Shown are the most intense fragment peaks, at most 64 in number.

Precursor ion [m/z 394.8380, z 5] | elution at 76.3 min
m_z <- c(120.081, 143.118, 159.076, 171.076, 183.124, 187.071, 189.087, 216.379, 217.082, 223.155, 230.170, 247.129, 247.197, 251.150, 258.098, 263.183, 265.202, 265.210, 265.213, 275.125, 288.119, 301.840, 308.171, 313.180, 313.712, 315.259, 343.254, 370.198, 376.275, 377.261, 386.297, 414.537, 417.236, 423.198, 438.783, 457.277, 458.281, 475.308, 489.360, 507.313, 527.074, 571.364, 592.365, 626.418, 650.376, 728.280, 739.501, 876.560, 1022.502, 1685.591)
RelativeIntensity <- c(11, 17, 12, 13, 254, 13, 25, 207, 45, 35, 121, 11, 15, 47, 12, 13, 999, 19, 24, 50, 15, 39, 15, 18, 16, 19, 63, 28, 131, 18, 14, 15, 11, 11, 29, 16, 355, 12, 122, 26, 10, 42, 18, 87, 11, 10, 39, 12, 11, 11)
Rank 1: (+229.16)-LDITDAVHHLHLK(+229.16) (0.99)
Modified residues: a TMT 6/10/11-plex tag on the N-terminus and a TMT 6/10/11-plex tag on K13; Molecular formula: C84[13C]8H150N22[15N]2O23; Precursor mass error: +1.1 ppm; Matched intensity: 35%; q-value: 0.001; Measured neutral mass: 1969.154 Da
Identified fragments: {"230.170": "tag ion", "288.119": "int. TDA", "308.171": "int. AVH", "313.712": "y3++", "315.259": "a1", "343.254": "b1", "376.275": "y1", "423.198": "int. DAVH", "438.783": "y5++", "458.281": "b2", "489.360": "y2", "507.313": "y6++", "571.364": "b3", "592.365": "y8++", "626.418": "y3", "739.501": "y4", "876.560": "y5"}

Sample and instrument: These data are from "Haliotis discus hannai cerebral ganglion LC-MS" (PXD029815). The sample material stems from Haliotis discus hannai. The sample: run type: fraction series; material: cerebral ganglion; time of day: 00:00 (group D) and 12:00 (group L) mixed in TMT set. Protease used: trypsin. Tandem mass spectra were obtained on LTQ FT by means of HCD fragmentation.